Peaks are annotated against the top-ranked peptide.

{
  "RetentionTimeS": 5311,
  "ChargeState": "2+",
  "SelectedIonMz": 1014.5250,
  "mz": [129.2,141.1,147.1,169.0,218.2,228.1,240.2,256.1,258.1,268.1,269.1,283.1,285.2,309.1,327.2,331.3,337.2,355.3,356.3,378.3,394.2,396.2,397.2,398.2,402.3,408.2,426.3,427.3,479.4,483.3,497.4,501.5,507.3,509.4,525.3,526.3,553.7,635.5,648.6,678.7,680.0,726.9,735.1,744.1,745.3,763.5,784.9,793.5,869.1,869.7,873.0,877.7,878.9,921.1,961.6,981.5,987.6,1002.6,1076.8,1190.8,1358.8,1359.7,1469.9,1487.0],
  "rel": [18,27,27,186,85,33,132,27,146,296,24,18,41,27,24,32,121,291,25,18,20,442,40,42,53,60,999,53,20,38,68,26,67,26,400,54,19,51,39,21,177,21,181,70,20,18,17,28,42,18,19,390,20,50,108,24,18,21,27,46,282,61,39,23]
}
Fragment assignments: y4 (426.3), b5 (396.2), y5 (525.3), b3 (268.1), y3 (355.3), b2 (169.0), a3 (240.2), y3-H2O (337.2), a6 (497.4), y4-H2O (408.2), y5 M+1 (526.3), y4 M+1 (427.3), b5 M+1 (397.2), a2 (141.1), y1 (147.1), y3 M+1 (356.3), y1-H2O (129.2), b5-H2O (378.3)
Candidate sequences:
1) APVAGERRGPFSYDVAAHK [90%]
Monoisotopic mass: 2027.0337 Da | Error: +0.9 ppm | Share of listed intensity explained: 56% | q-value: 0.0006 | Protein match: Apolipoprotein A1/A4/E (TK0001_0848, A0A2N9AJV8) | Residues: 2836-2854 | Organism: Methylorubrum extorquens | Measured neutral mass: 2027.035 Da

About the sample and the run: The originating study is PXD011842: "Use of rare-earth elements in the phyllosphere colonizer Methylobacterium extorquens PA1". The sample analysed here came from Methylorubrum extorquens PA1. Recorded for this sample: strain: PA1; material: bacterial cells. Digestion was done with trypsin. Data were collected with HCD fragmentation on Orbitrap Fusion. The fragment scans are low resolution (about ±0.5 m/z).